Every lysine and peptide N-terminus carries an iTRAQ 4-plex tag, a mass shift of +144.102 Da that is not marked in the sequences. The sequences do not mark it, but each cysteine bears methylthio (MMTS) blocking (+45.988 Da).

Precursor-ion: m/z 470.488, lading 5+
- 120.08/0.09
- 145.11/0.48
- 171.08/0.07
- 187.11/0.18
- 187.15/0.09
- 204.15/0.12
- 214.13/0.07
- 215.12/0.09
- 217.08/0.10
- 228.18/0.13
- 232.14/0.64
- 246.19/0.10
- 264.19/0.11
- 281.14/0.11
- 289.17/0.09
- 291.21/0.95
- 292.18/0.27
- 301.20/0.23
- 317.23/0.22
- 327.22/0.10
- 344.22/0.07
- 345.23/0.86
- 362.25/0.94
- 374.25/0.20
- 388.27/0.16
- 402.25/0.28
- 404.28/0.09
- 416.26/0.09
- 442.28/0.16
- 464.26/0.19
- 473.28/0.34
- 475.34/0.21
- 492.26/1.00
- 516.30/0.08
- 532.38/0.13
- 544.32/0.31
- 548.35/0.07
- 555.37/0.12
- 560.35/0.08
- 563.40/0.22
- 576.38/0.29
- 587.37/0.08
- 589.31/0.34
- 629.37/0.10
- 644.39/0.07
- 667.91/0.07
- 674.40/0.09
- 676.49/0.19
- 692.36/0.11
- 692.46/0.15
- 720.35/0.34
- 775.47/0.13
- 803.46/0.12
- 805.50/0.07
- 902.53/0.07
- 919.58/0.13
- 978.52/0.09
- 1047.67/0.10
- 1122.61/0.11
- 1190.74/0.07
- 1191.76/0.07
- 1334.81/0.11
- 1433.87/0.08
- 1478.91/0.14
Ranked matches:
  SIPITDVSSLKNELKK [99%]
Protein: Uncharacterized protein (DN052_09060, A0A2W1KDM8)
Order not fixed by the main ion series: T5-V7, S8-L10, N12-E13
Annotated peaks:
y1: 291.21
b2: 345.23
b1: 232.14
a2: 317.23
y2: 563.40
y3: 676.49
b3: 442.28
y9: 1478.91
y5: 919.58
b4: 555.37
a1: 204.15
LKNE internal: 629.37
b2-H2O: 327.22
SSLK internal: 560.35
y6: 1191.76

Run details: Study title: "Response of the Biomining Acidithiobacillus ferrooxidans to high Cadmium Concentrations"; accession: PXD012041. Material from Acidithiobacillus ferrooxidans ATCC 53993 was analysed. Experimental condition: strain: ATCC 53993; material: cells; itraq mix: control (114), adapted to 100 mM CdSO4 (115), 60 min shock in 75 mM CdSO4 (116). Proteolytic enzyme: trypsin. Instrument used: TripleTOF 5600.